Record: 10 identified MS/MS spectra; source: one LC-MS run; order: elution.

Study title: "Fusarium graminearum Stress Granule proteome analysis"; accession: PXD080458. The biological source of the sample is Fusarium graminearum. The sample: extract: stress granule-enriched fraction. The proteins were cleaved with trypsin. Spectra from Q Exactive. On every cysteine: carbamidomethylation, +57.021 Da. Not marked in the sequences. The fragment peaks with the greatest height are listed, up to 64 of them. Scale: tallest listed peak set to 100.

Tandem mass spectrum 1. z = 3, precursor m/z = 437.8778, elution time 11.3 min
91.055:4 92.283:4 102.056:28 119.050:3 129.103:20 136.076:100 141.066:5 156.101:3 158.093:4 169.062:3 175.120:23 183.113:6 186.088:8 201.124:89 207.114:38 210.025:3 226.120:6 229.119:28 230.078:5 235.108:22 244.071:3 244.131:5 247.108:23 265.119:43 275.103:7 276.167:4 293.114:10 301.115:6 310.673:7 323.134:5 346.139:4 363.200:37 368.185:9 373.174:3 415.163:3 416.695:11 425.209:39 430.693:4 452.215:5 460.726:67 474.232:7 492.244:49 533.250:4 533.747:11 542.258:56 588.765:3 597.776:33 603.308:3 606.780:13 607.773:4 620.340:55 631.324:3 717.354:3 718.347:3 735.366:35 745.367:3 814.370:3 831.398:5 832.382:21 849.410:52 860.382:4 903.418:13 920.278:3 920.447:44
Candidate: VEYANDKESTR (near certain, 99%)
Precursor mass error: +1.0 ppm
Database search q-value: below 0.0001
Protein match: ADF-H domain-containing protein (FUG_LOCUS428783, A0A2H3G433)
Residues: 67-77
Measured neutral mass: 1310.612 Da
Assignments:
- imm. E, 102.056
- imm. Y, 136.076
- y1-NH3, 158.093
- y1, 175.120
- int. AN, 186.088
- a2, 201.124
- int. YA-CO, 207.114
- b2, 229.119
- int. ND, 230.078
- int. YA, 235.108
- int. DK, 244.131
- int. EY-CO, 265.119
- int. EY-H2O, 275.103
- y2, 276.167
- int. EY, 293.114
- int. AND, 301.115
- y5^2+, 310.673
- y3, 363.200
- y6^2+, 368.185
- int. DKE, 373.174
- y7-NH3^2+, 416.695
- y7^2+, 425.209
- y8-NH3^2+, 452.215
- y8^2+, 460.726
- y4-H2O, 474.232
- y4, 492.244
- y9-H2O^2+, 533.250
- y9-NH3^2+, 533.747
- y9^2+, 542.258
- y10-H2O^2+, 597.776
- y5-NH3, 603.308
- y10^2+, 606.780
- y5, 620.340
- y6-H2O, 717.354
- y6, 735.366
- y7-H2O, 831.398
- y7-NH3, 832.382
- y7, 849.410
- y8-NH3, 903.418
- y8, 920.447

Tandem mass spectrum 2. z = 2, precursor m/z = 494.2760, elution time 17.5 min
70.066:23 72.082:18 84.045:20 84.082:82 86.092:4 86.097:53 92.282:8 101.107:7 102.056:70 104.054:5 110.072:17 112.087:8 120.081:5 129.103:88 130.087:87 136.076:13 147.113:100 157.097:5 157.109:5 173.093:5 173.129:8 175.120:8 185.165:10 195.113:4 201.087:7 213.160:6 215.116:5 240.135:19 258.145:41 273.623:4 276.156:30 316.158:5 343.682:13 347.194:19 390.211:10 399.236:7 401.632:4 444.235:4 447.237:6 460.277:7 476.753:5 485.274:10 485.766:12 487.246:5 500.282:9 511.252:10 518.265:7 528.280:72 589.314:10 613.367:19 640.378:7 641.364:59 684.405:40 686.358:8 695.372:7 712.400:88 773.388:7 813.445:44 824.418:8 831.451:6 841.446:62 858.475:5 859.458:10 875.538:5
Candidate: RLEEIAEK (near certain, 99%)
Precursor mass error: -2.2 ppm
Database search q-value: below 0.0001
Protein match: Replication factor C subunit 2 (FUG_LOCUS257669, A0A2H3G6U9)
Residues: 208-215
Measured neutral mass: 986.537 Da
Assignments:
- imm. E-H2O, 84.045
- imm. K-NH3, 84.082
- imm. L/I, 86.097
- imm. K, 101.107
- imm. E, 102.056
- imm. R-NH3, 112.087
- y1-H2O, 129.103
- y1-NH3, 130.087
- y1, 147.113
- int. AE-CO, 173.093
- int. AE, 201.087
- y2-H2O, 258.145
- y2, 276.156
- y3, 347.194
- b3, 399.236
- y4, 460.277
- p-H2O^2+, 485.274
- p-NH3^2+, 485.766
- a4, 500.282
- b4-NH3, 511.252
- b4, 528.280
- a5, 613.367
- b5, 641.364
- a6, 684.405
- b6-NH3, 695.372
- b6, 712.400
- a7, 813.445
- b7-NH3, 824.418
- y7, 831.451
- b7, 841.446

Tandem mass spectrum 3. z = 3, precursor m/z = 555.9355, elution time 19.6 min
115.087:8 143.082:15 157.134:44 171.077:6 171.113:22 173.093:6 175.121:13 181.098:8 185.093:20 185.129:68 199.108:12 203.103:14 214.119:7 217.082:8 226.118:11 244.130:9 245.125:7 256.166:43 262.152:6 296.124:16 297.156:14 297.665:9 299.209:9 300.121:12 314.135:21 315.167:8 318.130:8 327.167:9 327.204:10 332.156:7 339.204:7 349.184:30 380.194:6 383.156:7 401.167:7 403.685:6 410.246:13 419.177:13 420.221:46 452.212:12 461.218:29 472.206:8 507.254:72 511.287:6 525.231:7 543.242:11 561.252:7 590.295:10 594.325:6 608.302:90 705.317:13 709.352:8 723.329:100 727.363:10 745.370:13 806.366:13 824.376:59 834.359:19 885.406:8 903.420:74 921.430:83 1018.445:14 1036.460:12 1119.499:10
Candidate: IAAATTTDPTDTSASSR (near certain, 99%)
Precursor mass error: -0.4 ppm
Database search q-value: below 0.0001
Protein match: 3-hydroxybutyryl-CoA dehydrogenase (FUG_LOCUS104036, A0A2H3FLK2)
Residues: 156-172
Measured neutral mass: 1664.785 Da
Assignments:
- int. AA-CO, 115.087
- int. AA, 143.082
- a2, 157.134
- int. PT-CO, 171.113
- int. AT, 173.093
- y1, 175.121
- int. PT-H2O, 181.098
- int. TT-H2O, 185.093
- b2, 185.129
- int. PT, 199.108
- int. TT, 203.103
- int. AAA, 214.119
- int. TD, 217.082
- int. AAT-H2O, 226.118
- int. AAT, 244.130
- y2-NH3, 245.125
- b3, 256.166
- y2, 262.152
- int. TDP-H2O, 296.124
- a4, 299.209
- int. TTD-H2O, 300.121
- int. TDP, 314.135
- int. AAAT, 315.167
- int. TTD, 318.130
- b4, 327.204
- y3-NH3, 332.156
- y3, 349.184
- y8-H2O^2+, 403.685
- int. TTTD, 419.177
- y4, 420.221
- y9-H2O^2+, 452.212
- y9^2+, 461.218
- y5, 507.254
- b6-H2O, 511.287
- y6-H2O, 590.295
- y6, 608.302
- y7-H2O, 705.317
- y7, 723.329
- b8-H2O, 727.363
- b8, 745.370
- y8-H2O, 806.366
- y8, 824.376
- y9-H2O, 903.420
- y9, 921.430
- y10-H2O, 1018.445
- y10, 1036.460
- y11-H2O, 1119.499

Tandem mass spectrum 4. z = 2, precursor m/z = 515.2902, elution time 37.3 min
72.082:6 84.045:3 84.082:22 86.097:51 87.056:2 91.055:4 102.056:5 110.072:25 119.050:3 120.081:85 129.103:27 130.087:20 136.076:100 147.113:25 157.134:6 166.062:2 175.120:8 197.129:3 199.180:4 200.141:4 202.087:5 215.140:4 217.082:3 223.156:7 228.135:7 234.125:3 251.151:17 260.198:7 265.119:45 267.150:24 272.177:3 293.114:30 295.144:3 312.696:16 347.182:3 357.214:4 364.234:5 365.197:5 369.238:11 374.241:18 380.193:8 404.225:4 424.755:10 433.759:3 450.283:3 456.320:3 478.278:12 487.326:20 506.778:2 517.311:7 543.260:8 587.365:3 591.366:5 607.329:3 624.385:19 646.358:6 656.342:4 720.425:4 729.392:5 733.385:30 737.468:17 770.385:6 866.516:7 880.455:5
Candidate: YELHINLK (near certain, 99%)
Precursor mass error: +0.4 ppm
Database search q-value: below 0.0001
Measured neutral mass: 1028.566 Da
Assignments:
- imm. E-H2O, 84.045
- imm. K-NH3, 84.082
- imm. L/I, 86.097
- imm. N, 87.056
- imm. E, 102.056
- imm. H, 110.072
- y1-H2O, 129.103
- y1-NH3, 130.087
- imm. Y, 136.076
- y1, 147.113
- int. IN-CO, 200.141
- int. LH-CO, 223.156
- int. IN, 228.135
- int. LH, 251.151
- y2, 260.198
- a2, 265.119
- b2, 293.114
- y5^2+, 312.696
- y3-NH3, 357.214
- int. LHI, 364.234
- int. HIN, 365.197
- y6^2+, 369.238
- y3, 374.241
- int. ELH, 380.193
- y7-H2O^2+, 424.755
- y7^2+, 433.759
- int. LHIN, 478.278
- y4, 487.326
- p-NH3^2+, 506.778
- b4, 543.260
- y5, 624.385
- b5, 656.342
- y6, 737.468
- b6, 770.385
- y7, 866.516
Likely interfering peptide: FFSELTQR, 2+, precursor 514.26. Ions: y1 175.120, b2 295.144, y3 404.225, y4 517.311, y5 646.358, y6 733.385, y7 880.455

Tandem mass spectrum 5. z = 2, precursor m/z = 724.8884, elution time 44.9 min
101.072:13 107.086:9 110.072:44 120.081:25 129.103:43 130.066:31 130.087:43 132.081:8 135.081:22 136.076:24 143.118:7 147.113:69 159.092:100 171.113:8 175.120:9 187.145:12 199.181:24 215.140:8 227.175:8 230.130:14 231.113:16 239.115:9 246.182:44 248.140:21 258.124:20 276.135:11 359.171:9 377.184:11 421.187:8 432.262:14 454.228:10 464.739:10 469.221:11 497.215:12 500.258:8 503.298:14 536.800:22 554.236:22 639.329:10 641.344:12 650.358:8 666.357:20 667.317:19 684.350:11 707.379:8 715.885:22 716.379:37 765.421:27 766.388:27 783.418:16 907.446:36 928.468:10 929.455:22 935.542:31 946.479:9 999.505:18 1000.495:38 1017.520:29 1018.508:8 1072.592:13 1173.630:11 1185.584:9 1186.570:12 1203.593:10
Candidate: QFTHGIVYAWVK (near certain, 99%)
Precursor mass error: +0.7 ppm
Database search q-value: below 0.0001
Protein match: V-type proton ATPase subunit (FUG_LOCUS562326, A0A2H3H1T1)
Residues: 322-333
Measured neutral mass: 1447.762 Da
Assignments:
- a1, 101.072
- imm. H, 110.072
- imm. F, 120.081
- y1-H2O, 129.103
- y1-NH3, 130.087
- imm. Y, 136.076
- int. GI-CO, 143.118
- y1, 147.113
- imm. W, 159.092
- int. GI, 171.113
- int. TH, 239.115
- y2, 246.182
- a2, 248.140
- b2-H2O, 258.124
- b2, 276.135
- b3-H2O, 359.171
- b3, 377.184
- int. YAW, 421.187
- y3, 432.262
- b8-H2O^2+, 464.739
- b4-NH3, 497.215
- b9-H2O^2+, 500.258
- y4, 503.298
- y9^2+, 536.800
- b5-NH3, 554.236
- y5, 666.357
- b6-NH3, 667.317
- b6, 684.350
- p-H2O^2+, 715.885
- p-NH3^2+, 716.379
- y6, 765.421
- b7-NH3, 766.388
- b7, 783.418
- b8-H2O, 928.468
- b8-NH3, 929.455
- y8, 935.542
- b8, 946.479
- b9-H2O, 999.505
- b9-NH3, 1000.495
- b9, 1017.520
- y9, 1072.592
- y10, 1173.630
- b10-H2O, 1185.584
- b10-NH3, 1186.570
- b10, 1203.593

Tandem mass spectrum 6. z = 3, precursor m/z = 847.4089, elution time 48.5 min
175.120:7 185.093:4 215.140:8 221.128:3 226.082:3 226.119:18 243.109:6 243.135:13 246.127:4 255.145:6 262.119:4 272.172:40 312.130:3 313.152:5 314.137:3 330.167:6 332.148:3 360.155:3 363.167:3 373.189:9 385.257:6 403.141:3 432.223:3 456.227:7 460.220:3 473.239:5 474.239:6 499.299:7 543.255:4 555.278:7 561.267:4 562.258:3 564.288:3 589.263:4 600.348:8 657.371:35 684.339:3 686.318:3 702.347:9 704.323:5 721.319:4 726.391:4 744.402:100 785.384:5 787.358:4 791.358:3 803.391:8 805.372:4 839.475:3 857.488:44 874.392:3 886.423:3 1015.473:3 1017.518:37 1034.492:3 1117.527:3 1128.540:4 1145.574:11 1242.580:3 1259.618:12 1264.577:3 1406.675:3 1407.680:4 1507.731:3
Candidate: IESPQFTTETFNQCISGTNIPR (near certain, 99%)
Precursor mass error: +1.4 ppm
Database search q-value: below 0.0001
Measured neutral mass: 2539.205 Da
Assignments:
- y1, 175.120
- int. SP, 185.093
- a2, 215.140
- int. PQ, 226.119
- int. NQ, 243.109
- b2, 243.135
- y2-NH3, 255.145
- int. FN, 262.119
- y2, 272.172
- int. SPQ, 313.152
- int. ESP, 314.137
- b3, 330.167
- int. TTE, 332.148
- int. SGTN, 360.155
- int. TFN, 363.167
- int. PQF, 373.189
- y3, 385.257
- int. NQC, 403.141
- int. SPQF, 460.220
- int. PQFT, 474.239
- y4, 499.299
- b5, 555.278
- y10-H2O^2+, 564.288
- y5, 600.348
- y6, 657.371
- b6-H2O, 684.339
- b6, 702.347
- int. PQFTTE, 704.323
- y7-H2O, 726.391
- y7, 744.402
- b7-H2O, 785.384
- b7, 803.391
- y8-H2O, 839.475
- y8, 857.488
- b9-H2O, 1015.473
- y9, 1017.518
- y10-NH3, 1128.540
- y10, 1145.574
- y11-NH3, 1242.580
- y11, 1259.618
- b11-NH3, 1264.577
- y12, 1406.675
- y12 M+1, 1407.680
- y13, 1507.731

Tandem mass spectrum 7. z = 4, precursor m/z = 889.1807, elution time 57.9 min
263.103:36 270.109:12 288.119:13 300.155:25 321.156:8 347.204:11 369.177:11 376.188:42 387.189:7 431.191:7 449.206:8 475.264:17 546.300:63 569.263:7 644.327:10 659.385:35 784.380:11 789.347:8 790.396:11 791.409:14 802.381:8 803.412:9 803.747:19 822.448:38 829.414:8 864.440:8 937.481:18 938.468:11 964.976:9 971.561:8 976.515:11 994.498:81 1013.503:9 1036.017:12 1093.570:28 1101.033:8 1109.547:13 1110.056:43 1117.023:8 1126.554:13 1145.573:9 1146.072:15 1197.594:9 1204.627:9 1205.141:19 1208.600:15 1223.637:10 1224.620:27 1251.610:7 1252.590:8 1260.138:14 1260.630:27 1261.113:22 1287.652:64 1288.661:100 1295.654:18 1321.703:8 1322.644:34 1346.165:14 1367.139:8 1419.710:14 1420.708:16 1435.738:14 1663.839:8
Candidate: DLASEAEFTAAGTAPGHHQNIINDVGDYLAQTAR (near certain, 99%)
Precursor mass error: +1.9 ppm
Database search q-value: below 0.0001
Protein match: Uncharacterized protein (FUG_LOCUS680, A0A4E9D0A8)
Residues: 43-76
Measured neutral mass: 3552.694 Da
Assignments:
- int. ASE-H2O, 270.109
- int. ASE, 288.119
- b3, 300.155
- y3, 347.204
- b4-H2O, 369.177
- b4, 387.189
- int. AEFT, 449.206
- y4, 475.264
- y5, 546.300
- b6-H2O, 569.263
- y6, 659.385
- y7, 822.448
- y8, 937.481
- y9, 994.498
- y29^3+, 1013.503
- y10, 1093.570
- y20-H2O^2+, 1101.033
- y20^2+, 1110.056
- y21^2+, 1145.573
- y21^2+ M+1, 1146.072
- y11, 1208.600
- y23^2+, 1224.620
- y24-NH3^2+, 1251.610
- y24^2+, 1260.138
- y24^2+ M+1, 1260.630
- y25^2+, 1295.654
- y12, 1322.644
- y26^2+, 1346.165
- y27^2+, 1419.710
- y13, 1435.738

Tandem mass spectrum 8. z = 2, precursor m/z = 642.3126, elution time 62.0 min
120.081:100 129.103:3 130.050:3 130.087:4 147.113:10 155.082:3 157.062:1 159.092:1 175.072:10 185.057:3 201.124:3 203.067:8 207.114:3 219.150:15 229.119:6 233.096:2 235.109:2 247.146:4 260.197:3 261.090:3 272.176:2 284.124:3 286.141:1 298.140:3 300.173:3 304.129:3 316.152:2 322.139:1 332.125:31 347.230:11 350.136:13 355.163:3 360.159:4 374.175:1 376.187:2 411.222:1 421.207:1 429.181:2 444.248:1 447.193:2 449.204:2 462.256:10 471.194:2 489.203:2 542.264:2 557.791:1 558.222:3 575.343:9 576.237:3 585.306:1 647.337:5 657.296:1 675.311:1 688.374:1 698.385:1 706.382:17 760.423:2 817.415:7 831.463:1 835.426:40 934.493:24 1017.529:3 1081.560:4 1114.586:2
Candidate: DSFVEMLDSIK (near certain, 99%)
Precursor mass error: -0.7 ppm
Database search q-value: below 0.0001
Protein match: Phosphoserine phosphatase (FUG_LOCUS511569, A0A2H3FYT3)
Residues: 61-71
Measured neutral mass: 1282.611 Da
Assignments:
- imm. F, 120.081
- y1-H2O, 129.103
- y1-NH3, 130.087
- y1, 147.113
- a2, 175.072
- b2-H2O, 185.057
- int. SI, 201.124
- b2, 203.067
- int. SF-CO, 207.114
- int. FV-CO, 219.150
- int. VE, 229.119
- int. EM-CO, 233.096
- int. SF, 235.109
- int. FV, 247.146
- y2, 260.197
- int. EM, 261.090
- int. LDS-H2O, 298.140
- int. LDS, 316.152
- a3, 322.139
- b3-H2O, 332.125
- y3, 347.230
- b3, 350.136
- int. VEM, 360.159
- int. EML, 374.175
- int. FVE, 376.187
- a4, 421.207
- y4-H2O, 444.248
- int. MLDS, 447.193
- b4, 449.204
- y4, 462.256
- int. EMLD, 489.203
- y5, 575.343
- y6-H2O, 688.374
- y6, 706.382
- y7-H2O, 817.415
- y7, 835.426
- y8, 934.493
- y9, 1081.560

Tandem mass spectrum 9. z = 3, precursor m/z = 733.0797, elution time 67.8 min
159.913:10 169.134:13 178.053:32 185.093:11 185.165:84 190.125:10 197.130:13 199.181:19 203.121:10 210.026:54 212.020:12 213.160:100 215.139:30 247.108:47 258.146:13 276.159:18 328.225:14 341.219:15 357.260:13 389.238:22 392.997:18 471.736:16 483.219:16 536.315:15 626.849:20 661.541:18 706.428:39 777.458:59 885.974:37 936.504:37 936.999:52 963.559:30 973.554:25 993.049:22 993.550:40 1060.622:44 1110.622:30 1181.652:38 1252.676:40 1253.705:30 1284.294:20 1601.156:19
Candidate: VLLTGGSGFIAAHTLEQLLEK (very likely, 90%)
Precursor mass error: +0.8 ppm
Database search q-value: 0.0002
Measured neutral mass: 2196.217 Da
Assignments:
- a2, 185.165
- int. LT-H2O, 197.130
- b2, 213.160
- int. LT, 215.139
- y2-H2O, 258.146
- y2, 276.159
- int. LLT, 328.225
- y3, 389.238
- y11^2+, 626.849
- y17^2+, 885.974
- y18^2+, 936.504
- y18^2+ M+1, 936.999
- y8, 973.554
- y19^2+, 993.049
- y19^2+ M+1, 993.550
- y9, 1110.622
- y10, 1181.652
- y11, 1252.676

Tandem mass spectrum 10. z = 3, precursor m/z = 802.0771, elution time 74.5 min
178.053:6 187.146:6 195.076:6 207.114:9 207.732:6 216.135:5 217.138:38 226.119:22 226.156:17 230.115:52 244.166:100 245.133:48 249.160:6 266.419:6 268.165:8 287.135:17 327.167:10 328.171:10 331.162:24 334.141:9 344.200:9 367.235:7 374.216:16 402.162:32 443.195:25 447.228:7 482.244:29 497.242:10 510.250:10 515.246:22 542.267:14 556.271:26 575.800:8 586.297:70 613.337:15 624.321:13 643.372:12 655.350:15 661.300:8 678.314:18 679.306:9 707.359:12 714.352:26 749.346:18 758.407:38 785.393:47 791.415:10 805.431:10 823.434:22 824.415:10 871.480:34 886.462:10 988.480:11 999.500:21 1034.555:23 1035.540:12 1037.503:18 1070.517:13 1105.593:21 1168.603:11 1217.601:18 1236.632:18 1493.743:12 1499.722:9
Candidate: TQTPQPGLMTLMAYLDTNAIPK (near certain, 99%)
Precursor mass error: -3.5 ppm
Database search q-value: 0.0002
Protein match: HAD superfamily hydrolase (FUG_LOCUS179120, A0A4E9D8Z7)
Residues: 293-314
Measured neutral mass: 2403.209 Da
Assignments:
- y2-H2O, 226.156
- b2, 230.115
- y2, 244.166
- int. PGL, 268.165
- int. TNA, 287.135
- int. QTP, 327.167
- b3, 331.162
- int. DTNA, 402.162
- b5, 556.271
- int. PGLMTL, 613.337
- int. PQPGLM, 624.321
- y6, 643.372
- y7, 758.407
- y14^2+, 791.415
- b8-H2O, 805.431
- b8, 823.434
- y9, 1034.555
- b10-H2O, 1037.503
- y10, 1105.593
- b11, 1168.603
- y11, 1236.632